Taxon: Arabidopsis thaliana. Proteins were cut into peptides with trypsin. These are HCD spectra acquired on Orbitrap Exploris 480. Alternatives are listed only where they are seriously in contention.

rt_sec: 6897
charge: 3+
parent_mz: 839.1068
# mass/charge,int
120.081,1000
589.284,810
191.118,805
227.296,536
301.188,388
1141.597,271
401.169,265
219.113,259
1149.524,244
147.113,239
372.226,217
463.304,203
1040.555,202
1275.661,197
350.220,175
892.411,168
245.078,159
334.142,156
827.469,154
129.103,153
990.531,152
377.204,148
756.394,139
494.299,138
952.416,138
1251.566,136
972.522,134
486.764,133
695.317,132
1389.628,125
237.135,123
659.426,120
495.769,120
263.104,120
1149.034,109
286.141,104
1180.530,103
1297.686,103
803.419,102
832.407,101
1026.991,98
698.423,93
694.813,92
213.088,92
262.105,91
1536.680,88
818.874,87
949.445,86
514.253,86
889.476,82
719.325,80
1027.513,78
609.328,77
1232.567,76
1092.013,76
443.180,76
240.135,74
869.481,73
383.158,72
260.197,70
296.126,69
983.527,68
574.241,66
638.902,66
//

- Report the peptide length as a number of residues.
  Residues: 23.

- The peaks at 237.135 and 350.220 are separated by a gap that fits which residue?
  The step is 113.085; leucine or isoleucine (L/I) has residue mass 113.084 and matches it.

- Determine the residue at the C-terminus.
  K, that is, lysine.

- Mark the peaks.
  147.113 (y(1)), 260.197 (y(2)), 494.299 (y(4)), 609.328 (y(5)), 756.394 (y(6)), 869.481 (y(7)), 983.527 (y(8)), 1040.555 (y(9)), 1141.597 (y(10)), 1297.686 (y(12)), 237.135 (b(2)), 350.220 (b(3)), 463.304 (b(4)), 659.426 (b(6)), 889.476 (b(8)), 990.531 (b(9)), 495.769 (b(9)^2+), 1275.661 (b(12)), 129.103 (y(1)-H2O), 972.522 (b(9)-H2O), 486.764 (b(9)-H2O^2+), 286.141 (internal VEG), 334.142 (internal FDA), 120.081 (imm(F))

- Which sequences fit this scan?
  VHILPVDDTVEGVTGNLFDAYLK
Certainty: very strong